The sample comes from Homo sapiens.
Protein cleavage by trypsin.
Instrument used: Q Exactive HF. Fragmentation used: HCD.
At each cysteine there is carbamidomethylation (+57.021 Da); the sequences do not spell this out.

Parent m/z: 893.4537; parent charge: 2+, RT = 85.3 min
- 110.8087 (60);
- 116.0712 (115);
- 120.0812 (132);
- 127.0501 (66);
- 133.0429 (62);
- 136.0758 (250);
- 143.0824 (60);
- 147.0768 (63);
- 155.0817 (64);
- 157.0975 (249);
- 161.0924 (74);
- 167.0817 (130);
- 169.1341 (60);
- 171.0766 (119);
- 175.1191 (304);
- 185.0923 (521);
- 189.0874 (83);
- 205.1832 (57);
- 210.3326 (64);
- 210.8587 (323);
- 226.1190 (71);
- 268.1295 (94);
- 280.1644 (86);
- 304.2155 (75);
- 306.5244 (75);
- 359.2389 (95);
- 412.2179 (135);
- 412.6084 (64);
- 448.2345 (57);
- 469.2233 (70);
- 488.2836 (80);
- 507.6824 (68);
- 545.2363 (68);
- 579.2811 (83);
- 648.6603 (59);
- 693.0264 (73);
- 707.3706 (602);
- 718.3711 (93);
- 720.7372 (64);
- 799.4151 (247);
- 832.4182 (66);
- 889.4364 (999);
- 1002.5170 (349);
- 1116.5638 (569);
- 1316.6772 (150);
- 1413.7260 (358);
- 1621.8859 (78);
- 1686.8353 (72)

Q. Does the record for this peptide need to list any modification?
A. No reportable modification.

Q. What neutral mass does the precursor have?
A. Taking the proton mass 1.00728 off the m/z and then multiplying by 2 gives 1784.893 Da.

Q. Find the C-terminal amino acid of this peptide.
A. Arginine, symbol R.

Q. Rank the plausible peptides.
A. STPSPSLNLGNTEEAIR, confident, 99%

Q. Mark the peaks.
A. 889.4364 [y8], 707.3706 [y13++], 1116.5638 [y10], 185.0923 [PS internal], 1413.7260 [y13], 1002.5170 [y9], 175.1191 [y1], 157.0975 [PS-CO internal], 799.4151 [y15++], 1316.6772 [y12], 412.2179 [PSLN internal], 167.0817 [PS-H2O internal], 171.0766 [b2-H2O], 359.2389 [y3], 268.1295 [b3-H2O], 718.3711 [y6], 189.0874 [b2], 488.2836 [y4], 161.0924 [a2], 832.4182 [y7]

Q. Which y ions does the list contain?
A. y1, y3, y4, y6, y7, y8, y9, y10, y12, y13 and y15.

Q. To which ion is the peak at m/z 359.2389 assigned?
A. For m/z 359.2389, the assignment is y3: the last 3 residues (AIR), charge 1+.

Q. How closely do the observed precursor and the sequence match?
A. Calculation gives m/z 893.4525, hence an error of +1.3 ppm.